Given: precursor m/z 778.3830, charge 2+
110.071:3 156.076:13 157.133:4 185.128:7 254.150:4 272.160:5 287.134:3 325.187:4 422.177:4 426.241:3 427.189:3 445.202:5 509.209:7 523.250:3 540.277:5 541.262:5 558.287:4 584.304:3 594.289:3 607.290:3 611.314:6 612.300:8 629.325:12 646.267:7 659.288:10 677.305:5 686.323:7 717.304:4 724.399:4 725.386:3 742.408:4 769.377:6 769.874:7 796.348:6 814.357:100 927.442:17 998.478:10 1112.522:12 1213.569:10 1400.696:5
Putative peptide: LASATNAIPAHSHEH
Chance of being right: 0.99
Formula: C66H102N22O22 | Theoretical neutral mass: 1554.7539 Da | Error: -1.6 ppm | Backbone bonds with an ion: 12 of 14 | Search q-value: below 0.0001 | Stretches of unproven order: L1-A2, H13-E14
Annotation: 156.08: y1 | 422.18: y3 | 509.21: y4 | 646.27: y5 | 717.30: y6 | 814.36: y7 | 927.44: y8 | 998.48: y9 | 1112.52: y10 | 1213.57: y11 | 607.29: y11++ | 686.32: y13++ | 185.13: b2 | 272.16: b3 | 558.29: b6 | 629.33: b7 | 742.41: b8 | 1400.70: b14 | 796.35: y7-H2O | 254.15: b3-H2O | 325.19: b4-H2O | 540.28: b6-H2O | 541.26: b6-NH3 | 611.31: b7-H2O | 612.30: b7-NH3 | 724.40: b8-H2O | 725.39: b8-NH3 | 157.13: a2 | 769.38: precursor-H2O++ | 769.87: precursor-NH3++ | 287.13: int(ATN) | 659.29: int(PAHSHE) | 110.07: immonium H

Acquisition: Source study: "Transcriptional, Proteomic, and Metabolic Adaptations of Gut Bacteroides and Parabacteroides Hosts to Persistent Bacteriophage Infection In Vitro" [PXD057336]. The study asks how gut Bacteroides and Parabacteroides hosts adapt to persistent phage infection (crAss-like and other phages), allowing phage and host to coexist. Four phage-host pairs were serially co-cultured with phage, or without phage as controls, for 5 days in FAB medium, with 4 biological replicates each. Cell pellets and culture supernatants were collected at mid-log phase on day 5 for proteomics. For digestion, trypsin was used. Fragmentation by HCD; spectra measured on Orbitrap Exploris 480.